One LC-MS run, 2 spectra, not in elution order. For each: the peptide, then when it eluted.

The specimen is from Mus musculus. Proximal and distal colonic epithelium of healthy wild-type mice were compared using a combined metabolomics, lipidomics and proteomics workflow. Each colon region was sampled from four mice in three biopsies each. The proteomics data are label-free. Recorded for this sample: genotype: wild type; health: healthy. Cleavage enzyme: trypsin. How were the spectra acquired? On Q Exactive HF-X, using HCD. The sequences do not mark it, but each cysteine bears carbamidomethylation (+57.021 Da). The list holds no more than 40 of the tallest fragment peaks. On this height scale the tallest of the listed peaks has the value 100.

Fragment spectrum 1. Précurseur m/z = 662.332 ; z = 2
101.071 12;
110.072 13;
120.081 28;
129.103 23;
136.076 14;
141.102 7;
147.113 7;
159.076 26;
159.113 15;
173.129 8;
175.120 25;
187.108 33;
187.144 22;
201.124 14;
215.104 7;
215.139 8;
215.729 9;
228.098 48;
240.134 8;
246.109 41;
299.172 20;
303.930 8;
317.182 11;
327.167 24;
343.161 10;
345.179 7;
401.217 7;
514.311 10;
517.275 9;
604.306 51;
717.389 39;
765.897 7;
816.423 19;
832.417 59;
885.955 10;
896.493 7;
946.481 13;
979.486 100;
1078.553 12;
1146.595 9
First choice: TGSVFDISNLDR, 0.99
Peak assignments: 979.486 = y8, 832.417 = y7, 604.306 = y5, 228.098 = b3-H2O, 246.109 = b3, 717.389 = y6, 187.108 = SV internal, 120.081 = Imm-F, 159.076 = b2, 175.120 = y1, 327.167 = b4-H2O, 159.113 = SV-CO internal, 201.124 = IS internal, 1078.553 = y9, 317.182 = a4, 343.161 = NLD internal, 517.275 = y4, 173.129 = IS-CO internal, 345.179 = b4
Eluted at 86.1 min

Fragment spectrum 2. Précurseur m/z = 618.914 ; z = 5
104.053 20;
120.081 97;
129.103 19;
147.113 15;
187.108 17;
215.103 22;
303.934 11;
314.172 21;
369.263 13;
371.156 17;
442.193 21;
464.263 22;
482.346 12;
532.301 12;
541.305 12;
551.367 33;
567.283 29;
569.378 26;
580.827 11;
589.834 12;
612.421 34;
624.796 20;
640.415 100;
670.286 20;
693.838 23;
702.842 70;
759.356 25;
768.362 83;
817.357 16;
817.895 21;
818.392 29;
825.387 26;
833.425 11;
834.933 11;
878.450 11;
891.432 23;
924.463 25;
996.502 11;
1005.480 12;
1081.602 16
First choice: RVIISAPSADAPMFVMGVN[Deamidated]HEKYDNSLK, 0.95
Peak assignments: 640.415 = b6, 120.081 = Imm-F, 768.362 = y13^2, 702.842 = y12^2, 612.421 = a6, 551.367 = b5-H2O, 818.392 = y14^2 M+1, 567.283 = y9^2, 569.378 = b5, 759.356 = y13-H2O^2, 891.432 = y15^2, 693.838 = y12-H2O^2, 215.103 = VN[Deamidated] internal, 817.895 = y14^2, 442.193 = PSADA internal, 624.796 = y10^2, 104.053 = Imm-M, 129.103 = y1-H2O, 371.156 = PSAD internal, 187.108 = VN[Deamidated]-CO internal, 1081.602 = b11, 147.113 = y1, 369.263 = b3, 1005.480 = y17^2, 541.305 = b11^2, 482.346 = b4, 532.301 = b11-H2O^2, 589.834 = b12^2, 580.827 = b12-H2O^2, 834.933 = b16-H2O^2, 996.502 = y8
Eluted at 86.2 min